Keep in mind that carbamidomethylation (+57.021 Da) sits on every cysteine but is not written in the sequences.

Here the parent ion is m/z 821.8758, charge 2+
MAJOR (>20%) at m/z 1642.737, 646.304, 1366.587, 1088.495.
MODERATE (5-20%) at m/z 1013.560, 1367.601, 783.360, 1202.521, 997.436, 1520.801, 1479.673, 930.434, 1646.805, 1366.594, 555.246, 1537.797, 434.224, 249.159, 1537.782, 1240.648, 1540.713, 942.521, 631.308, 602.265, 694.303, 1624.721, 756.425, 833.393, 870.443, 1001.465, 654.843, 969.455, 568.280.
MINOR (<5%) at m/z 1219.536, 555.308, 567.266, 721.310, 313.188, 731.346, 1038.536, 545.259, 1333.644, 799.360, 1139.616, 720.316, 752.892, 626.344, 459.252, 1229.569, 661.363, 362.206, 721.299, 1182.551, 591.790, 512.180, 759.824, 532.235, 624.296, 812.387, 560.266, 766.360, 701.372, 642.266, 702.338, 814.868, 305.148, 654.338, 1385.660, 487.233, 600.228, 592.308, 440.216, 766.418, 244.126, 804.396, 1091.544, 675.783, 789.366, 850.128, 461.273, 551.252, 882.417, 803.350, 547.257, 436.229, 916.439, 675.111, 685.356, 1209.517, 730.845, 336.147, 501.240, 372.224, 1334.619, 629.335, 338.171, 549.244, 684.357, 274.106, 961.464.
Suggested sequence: YIYDSAFHPDTGEK, 0.99
Modified residues: none | Calculated monoisotopic mass: 1641.7311 Da | Precursor mass error: +3.6 ppm | Share of listed intensity explained: 46% | Backbone bonds with an ion: 11 of 13 | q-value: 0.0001 | Protein: Sideroflexin-1 (SFXN1, Q9H9B4) | Location: 73-86 | Taxon: Homo sapiens
Interpreted peaks:
434.224	y4
549.244	y5
646.304	y6
783.360	y7
930.434	y8
1001.465	y9
501.240	y9 2+
1088.495	y10
602.265	y11 2+
1366.594	y12
1479.673	y13
440.216	b3
555.246	b4
642.266	b5
997.436	b8
1209.517	b10
1367.601	b12
249.159	a2
1642.737	parent

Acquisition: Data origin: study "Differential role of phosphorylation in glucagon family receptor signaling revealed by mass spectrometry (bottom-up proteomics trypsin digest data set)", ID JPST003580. Sample from Homo sapiens. Recorded for this sample: strain: FreeStyle 293-F; material: cells; treatment: glucagon (1-29); dose: 1 µM; time: 10 min. Digestion protease: trypsin.